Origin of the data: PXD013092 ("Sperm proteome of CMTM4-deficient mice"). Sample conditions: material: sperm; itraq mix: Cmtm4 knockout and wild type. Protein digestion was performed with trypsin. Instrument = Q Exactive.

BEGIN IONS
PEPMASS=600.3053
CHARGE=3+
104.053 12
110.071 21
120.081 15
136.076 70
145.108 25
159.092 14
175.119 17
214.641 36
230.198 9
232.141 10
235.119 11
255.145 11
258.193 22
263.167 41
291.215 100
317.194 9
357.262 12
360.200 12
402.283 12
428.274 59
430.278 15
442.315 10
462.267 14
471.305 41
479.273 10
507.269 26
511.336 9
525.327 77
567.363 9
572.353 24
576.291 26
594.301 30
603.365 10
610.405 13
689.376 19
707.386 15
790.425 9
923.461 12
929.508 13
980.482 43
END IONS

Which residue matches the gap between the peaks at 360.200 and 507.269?
Observed difference: 147.069. Matching residue: phenylalanine (F). Residue mass: 147.068.

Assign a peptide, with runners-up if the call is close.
{"(itraq4)-SQFSLTN(deam)GMYPHK(itraq4)": "secure"}

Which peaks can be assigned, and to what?
291.215	y1
428.274	y2
214.641	y2(2+)
525.327	y3
263.167	y3(2+)
232.141	b1
360.200	b2
507.269	b3
594.301	b4
707.386	b5
923.461	b7
980.482	b8
576.291	b4-H2O
689.376	b5-H2O
790.425	b6-H2O
479.273	a3
235.119	internal PH
104.053	immonium M
110.071	immonium H
120.081	immonium F
136.076	immonium Y
145.108	cleaved tag